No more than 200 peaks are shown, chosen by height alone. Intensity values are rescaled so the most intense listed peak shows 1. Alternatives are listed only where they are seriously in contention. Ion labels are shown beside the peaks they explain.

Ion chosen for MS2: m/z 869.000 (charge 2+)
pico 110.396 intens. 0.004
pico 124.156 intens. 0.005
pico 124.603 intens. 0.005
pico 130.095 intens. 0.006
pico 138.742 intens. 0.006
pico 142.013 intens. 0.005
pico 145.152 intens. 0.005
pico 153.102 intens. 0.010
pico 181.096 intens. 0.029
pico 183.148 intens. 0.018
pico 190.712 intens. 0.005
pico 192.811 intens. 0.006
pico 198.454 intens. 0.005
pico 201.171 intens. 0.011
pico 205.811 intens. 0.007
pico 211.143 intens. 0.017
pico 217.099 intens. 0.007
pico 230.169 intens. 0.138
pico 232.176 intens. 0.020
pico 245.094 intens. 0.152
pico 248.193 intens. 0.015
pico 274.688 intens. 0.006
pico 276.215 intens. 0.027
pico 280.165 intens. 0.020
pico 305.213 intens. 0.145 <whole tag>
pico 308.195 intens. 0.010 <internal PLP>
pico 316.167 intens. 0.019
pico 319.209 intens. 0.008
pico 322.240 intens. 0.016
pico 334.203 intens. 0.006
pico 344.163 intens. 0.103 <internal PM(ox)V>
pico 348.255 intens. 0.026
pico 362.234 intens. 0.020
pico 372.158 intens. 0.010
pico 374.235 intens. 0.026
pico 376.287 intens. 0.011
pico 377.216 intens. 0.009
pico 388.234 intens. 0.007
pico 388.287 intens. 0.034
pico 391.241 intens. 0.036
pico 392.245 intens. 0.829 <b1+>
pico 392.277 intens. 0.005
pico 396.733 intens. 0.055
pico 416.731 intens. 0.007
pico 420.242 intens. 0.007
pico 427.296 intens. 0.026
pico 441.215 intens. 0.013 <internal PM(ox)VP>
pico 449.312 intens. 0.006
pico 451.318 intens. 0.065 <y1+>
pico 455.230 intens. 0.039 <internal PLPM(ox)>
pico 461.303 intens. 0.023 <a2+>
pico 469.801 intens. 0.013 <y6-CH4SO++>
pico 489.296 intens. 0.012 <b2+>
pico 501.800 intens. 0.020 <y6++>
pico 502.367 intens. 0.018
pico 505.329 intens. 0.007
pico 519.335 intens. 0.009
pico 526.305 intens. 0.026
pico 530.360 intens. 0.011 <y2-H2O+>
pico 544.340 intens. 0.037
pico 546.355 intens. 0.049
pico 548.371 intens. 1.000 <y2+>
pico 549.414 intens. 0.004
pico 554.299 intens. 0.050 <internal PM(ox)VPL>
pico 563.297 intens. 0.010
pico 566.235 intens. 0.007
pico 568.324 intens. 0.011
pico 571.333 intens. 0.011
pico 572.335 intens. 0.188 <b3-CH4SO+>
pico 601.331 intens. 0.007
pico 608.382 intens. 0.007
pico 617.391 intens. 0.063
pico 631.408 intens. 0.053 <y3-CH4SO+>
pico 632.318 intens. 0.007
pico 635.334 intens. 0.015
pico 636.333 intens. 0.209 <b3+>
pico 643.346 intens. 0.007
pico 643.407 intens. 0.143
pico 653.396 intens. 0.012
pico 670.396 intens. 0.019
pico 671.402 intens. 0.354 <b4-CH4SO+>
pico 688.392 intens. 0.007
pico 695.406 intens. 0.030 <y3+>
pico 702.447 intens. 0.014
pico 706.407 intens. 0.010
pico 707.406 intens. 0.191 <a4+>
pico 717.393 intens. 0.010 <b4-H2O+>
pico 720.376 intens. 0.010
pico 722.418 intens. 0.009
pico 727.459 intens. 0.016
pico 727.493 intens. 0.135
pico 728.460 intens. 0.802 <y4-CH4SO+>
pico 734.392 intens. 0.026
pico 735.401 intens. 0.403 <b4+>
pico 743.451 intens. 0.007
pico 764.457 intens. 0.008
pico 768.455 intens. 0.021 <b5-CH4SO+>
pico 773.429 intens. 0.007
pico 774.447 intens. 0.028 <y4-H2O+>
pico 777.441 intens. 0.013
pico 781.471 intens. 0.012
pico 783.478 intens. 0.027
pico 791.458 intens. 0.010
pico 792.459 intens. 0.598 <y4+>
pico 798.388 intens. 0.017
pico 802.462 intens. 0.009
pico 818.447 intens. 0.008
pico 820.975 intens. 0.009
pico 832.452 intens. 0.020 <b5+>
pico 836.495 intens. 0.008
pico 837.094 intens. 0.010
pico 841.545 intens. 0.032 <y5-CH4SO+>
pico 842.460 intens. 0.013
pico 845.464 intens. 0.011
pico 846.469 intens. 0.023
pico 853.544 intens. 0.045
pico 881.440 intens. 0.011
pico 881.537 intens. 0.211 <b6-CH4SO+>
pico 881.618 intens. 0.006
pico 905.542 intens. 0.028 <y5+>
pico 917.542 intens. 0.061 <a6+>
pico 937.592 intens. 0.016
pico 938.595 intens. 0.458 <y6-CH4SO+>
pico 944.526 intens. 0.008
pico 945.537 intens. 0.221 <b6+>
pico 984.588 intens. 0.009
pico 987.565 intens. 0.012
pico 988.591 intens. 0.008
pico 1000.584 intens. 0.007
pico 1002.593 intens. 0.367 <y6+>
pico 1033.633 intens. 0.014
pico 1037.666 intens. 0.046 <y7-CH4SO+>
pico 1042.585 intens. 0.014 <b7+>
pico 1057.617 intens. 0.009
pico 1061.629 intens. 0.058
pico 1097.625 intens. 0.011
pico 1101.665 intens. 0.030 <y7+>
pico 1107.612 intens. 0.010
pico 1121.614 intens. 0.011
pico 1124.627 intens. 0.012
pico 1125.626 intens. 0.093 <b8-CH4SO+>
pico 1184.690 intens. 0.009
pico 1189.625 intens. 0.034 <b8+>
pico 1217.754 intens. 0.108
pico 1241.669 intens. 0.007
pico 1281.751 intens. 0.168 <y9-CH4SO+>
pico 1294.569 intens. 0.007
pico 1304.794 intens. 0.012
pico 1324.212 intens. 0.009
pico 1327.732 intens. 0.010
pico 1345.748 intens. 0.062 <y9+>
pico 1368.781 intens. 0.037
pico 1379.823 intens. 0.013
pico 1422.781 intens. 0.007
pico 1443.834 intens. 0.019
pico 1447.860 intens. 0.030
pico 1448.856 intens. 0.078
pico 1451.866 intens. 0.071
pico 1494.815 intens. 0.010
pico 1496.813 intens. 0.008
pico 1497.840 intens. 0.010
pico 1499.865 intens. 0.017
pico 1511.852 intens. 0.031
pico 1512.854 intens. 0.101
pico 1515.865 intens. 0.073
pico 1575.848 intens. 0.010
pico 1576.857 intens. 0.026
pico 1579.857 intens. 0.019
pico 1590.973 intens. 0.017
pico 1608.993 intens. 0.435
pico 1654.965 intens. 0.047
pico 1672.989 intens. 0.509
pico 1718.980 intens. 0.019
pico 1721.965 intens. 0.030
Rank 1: (tmtpro)-SPM(ox)VPLPM(ox)PK(tmtpro)
Reliability: 0.99
PTMs: a TMTpro tag on the N-terminus, oxidation on M3, oxidation on M8 and a TMTpro tag on K10; Elemental formula: C66[13C]14H135N13[15N]4O20S2; Share of listed intensity explained: 65%; Cleavages seen: 9 of 9; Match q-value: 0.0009; Protein match: Carnitine O-acetyltransferase (Crat, P47934); Residues: 370-379; Protein's organism: Mus musculus; Observed mass: 1735.985 Da

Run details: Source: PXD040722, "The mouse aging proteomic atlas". Species of origin: Mus musculus. The digest was prepared with trypsin. Tandem mass spectra were obtained on Orbitrap Fusion Lumos.